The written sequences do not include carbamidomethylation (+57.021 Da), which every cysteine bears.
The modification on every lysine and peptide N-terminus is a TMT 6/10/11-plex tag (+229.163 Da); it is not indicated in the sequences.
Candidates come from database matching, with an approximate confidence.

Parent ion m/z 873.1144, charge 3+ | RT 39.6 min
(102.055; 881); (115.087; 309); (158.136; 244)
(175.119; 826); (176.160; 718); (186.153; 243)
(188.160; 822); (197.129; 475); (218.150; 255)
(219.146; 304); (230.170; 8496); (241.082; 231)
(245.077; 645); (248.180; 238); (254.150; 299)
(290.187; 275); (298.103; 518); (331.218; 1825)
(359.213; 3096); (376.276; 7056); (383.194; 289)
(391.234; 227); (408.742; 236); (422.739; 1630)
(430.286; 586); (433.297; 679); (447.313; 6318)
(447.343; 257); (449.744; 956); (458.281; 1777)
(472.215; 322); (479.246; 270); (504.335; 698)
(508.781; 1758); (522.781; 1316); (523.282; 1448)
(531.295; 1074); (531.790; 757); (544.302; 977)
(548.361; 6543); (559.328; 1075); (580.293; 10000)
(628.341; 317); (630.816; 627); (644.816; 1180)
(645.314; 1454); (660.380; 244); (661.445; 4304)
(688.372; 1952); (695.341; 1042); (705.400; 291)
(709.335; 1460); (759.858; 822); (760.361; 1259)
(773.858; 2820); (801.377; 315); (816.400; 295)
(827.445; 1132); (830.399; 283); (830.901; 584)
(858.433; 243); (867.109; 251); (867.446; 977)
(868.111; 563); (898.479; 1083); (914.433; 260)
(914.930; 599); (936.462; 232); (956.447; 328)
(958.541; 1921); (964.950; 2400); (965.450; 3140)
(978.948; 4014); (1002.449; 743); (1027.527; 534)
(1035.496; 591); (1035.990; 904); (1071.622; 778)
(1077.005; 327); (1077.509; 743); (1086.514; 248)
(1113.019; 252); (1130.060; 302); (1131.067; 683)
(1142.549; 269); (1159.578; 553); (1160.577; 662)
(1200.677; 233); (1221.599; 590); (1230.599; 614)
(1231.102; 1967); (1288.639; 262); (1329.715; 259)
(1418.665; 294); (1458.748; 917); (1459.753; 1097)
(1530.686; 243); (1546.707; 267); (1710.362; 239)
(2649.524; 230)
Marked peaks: 376.276 is y1 | 447.313 is y2 | 548.361 is y3 | 661.445 is y4 | 958.541 is y7 | 1071.622 is y8 | 1200.677 is y9 | 1329.715 is y10 | 1458.748 is y11 | 1130.060 is y18 2+ | 359.213 is b1 | 458.281 is b2 | 559.328 is b3 | 688.372 is b4 | 422.739 is b5 2+ | 522.781 is b7 2+ | 1159.578 is b8 | 580.293 is b8 2+ | 644.816 is b9 2+ | 709.335 is b10 2+ | 1546.707 is b11 | 773.858 is b11 2+ | 830.399 is b12 2+ | 914.433 is b14 2+ | 978.948 is b15 2+ | 1035.496 is b16 2+ | 827.445 is b5-NH3 | 898.479 is b6-NH3 | 449.744 is b6-NH3 2+ | 1027.527 is b7-NH3 | 1142.549 is b8-NH3 | 1077.005 is b17-H2O 2+ | 1077.509 is b17-NH3 2+ | 1113.019 is b18-NH3 2+ | 331.218 is a1 | 430.286 is a2 | 660.380 is a4 | 867.109 is prec-H2O 3+ | 867.446 is prec-NH3 3+ | 245.077 is internal-ED | 298.103 is internal-N(-nh3)AE | 472.215 is internal-RAED | 102.055 is immonium E | 230.170 is intact tag | 523.282 is b7 2+ iso1 | 645.314 is b9 2+ iso1 | 1035.990 is b16 2+ iso1 | 1160.577 is b8 iso1 | 1459.753 is y11 iso1
Match: EVTERAEDEEEIN(-nh3)AELTAK (confidence 75%); alternatively anything else (confidence 25%)

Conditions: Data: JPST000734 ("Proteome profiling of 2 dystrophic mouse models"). The sample comes from Mus musculus. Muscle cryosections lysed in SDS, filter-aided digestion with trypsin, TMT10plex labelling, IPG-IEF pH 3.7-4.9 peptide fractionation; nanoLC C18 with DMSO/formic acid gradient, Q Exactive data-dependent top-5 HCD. Conditions of this sample: strain: C57BL/6 background; material: tibialis anterior muscle; health: mixed: healthy and Duchenne muscular dystrophy models; time: 80 weeks of age; multiplexed genotypes: wild type, mdx, mdx52 (3 mice each); fraction: IEF fraction 17. Enzyme: trypsin. Precursors were fragmented using HCD; instrument: Q Exactive.